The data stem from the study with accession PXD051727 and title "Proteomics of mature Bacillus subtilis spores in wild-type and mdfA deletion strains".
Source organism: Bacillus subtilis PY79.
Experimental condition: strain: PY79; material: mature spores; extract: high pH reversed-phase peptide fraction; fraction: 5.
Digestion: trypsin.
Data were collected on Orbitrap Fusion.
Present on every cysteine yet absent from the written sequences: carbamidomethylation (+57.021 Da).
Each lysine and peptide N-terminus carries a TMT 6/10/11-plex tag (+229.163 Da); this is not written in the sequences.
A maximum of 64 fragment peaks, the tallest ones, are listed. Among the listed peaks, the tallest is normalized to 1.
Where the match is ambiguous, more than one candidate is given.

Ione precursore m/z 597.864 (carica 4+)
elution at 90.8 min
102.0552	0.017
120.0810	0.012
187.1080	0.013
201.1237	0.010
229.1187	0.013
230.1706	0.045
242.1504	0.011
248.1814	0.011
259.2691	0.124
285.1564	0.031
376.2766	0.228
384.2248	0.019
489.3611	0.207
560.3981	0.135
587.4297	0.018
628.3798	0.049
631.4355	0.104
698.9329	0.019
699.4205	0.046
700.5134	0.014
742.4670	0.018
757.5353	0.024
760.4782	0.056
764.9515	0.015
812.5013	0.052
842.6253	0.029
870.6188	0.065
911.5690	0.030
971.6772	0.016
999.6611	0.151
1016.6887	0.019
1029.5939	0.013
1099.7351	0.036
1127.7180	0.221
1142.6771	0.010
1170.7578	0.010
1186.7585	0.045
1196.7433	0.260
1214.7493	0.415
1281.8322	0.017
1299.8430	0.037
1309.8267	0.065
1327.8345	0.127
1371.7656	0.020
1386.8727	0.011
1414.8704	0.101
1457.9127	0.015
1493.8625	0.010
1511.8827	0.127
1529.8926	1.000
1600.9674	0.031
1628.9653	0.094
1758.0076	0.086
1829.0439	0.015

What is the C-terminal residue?
Lysine, i.e. K.

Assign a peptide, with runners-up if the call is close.
1. KIGIEQSLSDVEAALK 0.99

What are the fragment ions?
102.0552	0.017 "imm E"
120.0810	0.012 "none"
187.1080	0.013 "none"
201.1237	0.010 "int SL"
229.1187	0.013 "int VE"
230.1706	0.045 "cleaved tag"
242.1504	0.011 "none"
248.1814	0.011 "none"
259.2691	0.124 "none"
285.1564	0.031 "none"
376.2766	0.228 "y1"
384.2248	0.019 "none"
489.3611	0.207 "y2"
560.3981	0.135 "y3"
587.4297	0.018 "b1"
628.3798	0.049 "none"
631.4355	0.104 "y4"
698.9329	0.019 "b9-18^2"
699.4205	0.046 "b9-17^2"
700.5134	0.014 "b2"
742.4670	0.018 "y5-18"
757.5353	0.024 "b3"
760.4782	0.056 "y5"
764.9515	0.015 "none"
812.5013	0.052 "none"
842.6253	0.029 "a4"
870.6188	0.065 "b4"
911.5690	0.030 "none"
971.6772	0.016 "none"
999.6611	0.151 "b5"
1016.6887	0.019 "none"
1029.5939	0.013 "none"
1099.7351	0.036 "none"
1127.7180	0.221 "b6"
1142.6771	0.010 "none"
1170.7578	0.010 "none"
1186.7585	0.045 "a7"
1196.7433	0.260 "b7-18"
1214.7493	0.415 "b7"
1281.8322	0.017 "none"
1299.8430	0.037 "a8"
1309.8267	0.065 "b8-18"
1327.8345	0.127 "b8"
1371.7656	0.020 "y11-18"
1386.8727	0.011 "a9"
1414.8704	0.101 "b9"
1457.9127	0.015 "none"
1493.8625	0.010 "none"
1511.8827	0.127 "b10-18"
1529.8926	1.000 "b10"
1600.9674	0.031 "a11"
1628.9653	0.094 "b11"
1758.0076	0.086 "b12"
1829.0439	0.015 "b13"

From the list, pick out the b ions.
b1, b2, b3, b4, b5, b6, b7, b8, b9, b10, b11, b12 and b13.

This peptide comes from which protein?
UPF0180 protein YkuS (ykuS, O34783), residues 4 to 19.

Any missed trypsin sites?
1: after K1.

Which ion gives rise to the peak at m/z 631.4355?
The peak at m/z 631.4355 is y4: the last 4 residues (AALK), charge 1+.